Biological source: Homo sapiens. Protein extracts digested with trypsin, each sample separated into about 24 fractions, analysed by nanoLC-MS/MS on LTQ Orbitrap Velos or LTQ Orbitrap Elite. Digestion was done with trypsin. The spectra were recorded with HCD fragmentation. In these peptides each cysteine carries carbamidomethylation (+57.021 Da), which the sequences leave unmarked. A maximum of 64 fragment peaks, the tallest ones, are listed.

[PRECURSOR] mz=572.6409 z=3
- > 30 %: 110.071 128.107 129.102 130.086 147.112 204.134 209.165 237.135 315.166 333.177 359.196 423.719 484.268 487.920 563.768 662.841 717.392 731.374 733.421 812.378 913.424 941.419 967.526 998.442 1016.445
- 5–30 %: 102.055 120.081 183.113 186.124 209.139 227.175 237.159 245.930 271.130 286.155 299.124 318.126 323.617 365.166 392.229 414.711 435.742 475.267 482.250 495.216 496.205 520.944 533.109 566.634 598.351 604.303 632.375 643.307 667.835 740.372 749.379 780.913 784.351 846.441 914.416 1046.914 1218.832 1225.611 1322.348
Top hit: [+42.0106]-LVHVEEPHTETVRK, very strong
Molecular formula: C75H122N22O24; Calculated mass: 1714.9002 Da; Error: +0.4 ppm; Backbone bonds with an ion: 9 of 13; Protein: Alpha-2-macroglobulin (A2M, P01023); Location: 720-733; Measured neutral mass: 1714.901 Da; Order taken from the database: E10-R13
Identified fragments: imm(E) = 102.06; imm(H) = 110.07; a1 = 128.11; y1-H2O = 129.10; y1-NH3 = 130.09; y1 = 147.11; a2 = 227.18; b2-H2O = 237.16; b3 = 392.23; b7-H2O(2+) = 414.71; b7(2+) = 423.72; y7(2+) = 435.74; y8-H2O(2+) = 475.27; y8(2+) = 484.27; y12(3+) = 487.92; int(HVEE) = 495.22; y13(3+) = 520.94; p-H2O(3+) = 566.63; y10-H2O(2+) = 604.30; y5 = 632.38; y11(2+) = 662.84; y12(2+) = 731.37; y6 = 733.42; b6 = 749.38; y13(2+) = 780.91; b7 = 846.44; y8 = 967.53; y10 = 1225.61